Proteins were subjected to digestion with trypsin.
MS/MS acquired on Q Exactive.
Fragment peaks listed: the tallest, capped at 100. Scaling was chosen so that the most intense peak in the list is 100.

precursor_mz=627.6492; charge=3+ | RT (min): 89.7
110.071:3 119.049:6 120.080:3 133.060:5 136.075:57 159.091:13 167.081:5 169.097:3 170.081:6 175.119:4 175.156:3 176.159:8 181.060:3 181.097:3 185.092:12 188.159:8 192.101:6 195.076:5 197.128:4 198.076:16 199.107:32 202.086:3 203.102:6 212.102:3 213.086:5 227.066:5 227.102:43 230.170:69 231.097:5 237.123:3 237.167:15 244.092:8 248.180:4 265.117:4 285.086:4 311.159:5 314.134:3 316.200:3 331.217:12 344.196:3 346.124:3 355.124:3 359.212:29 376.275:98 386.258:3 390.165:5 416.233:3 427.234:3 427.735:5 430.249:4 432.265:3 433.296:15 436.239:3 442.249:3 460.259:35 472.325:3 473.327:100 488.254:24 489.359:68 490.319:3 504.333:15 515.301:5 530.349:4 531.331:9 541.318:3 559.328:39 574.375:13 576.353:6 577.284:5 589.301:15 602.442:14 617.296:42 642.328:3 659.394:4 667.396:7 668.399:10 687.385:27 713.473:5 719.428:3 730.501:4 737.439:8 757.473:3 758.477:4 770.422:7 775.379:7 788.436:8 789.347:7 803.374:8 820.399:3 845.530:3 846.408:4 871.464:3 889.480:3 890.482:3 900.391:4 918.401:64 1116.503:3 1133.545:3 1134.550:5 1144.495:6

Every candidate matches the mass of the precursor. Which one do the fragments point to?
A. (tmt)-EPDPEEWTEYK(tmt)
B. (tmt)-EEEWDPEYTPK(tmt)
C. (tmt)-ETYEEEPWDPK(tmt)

Result: B, (tmt)-EEEWDPEYTPK(tmt).

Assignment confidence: very strong, 99%
Peaks accounted for: imm Y (136.075), imm W (159.091), internal TP-18 (181.097), internal DP-28 (185.092), internal TP (199.107), internal DP (213.086), internal PE (227.102), intact tag (230.170), internal YT-28 (237.123), y2(2+) (237.167), internal YT (265.117), a1 (331.217), b1 (359.212), y1 (376.275), internal PEY (390.165), a2 (460.259), y2 (473.327), b2 (488.254), y3 (574.375), a3 (589.301), b3 (617.296), y4-18 (719.428), y4 (737.439), a4 (775.379), b4 (803.374), b5-18 (900.391), b5 (918.401), a7 (1116.503), b7 (1144.495)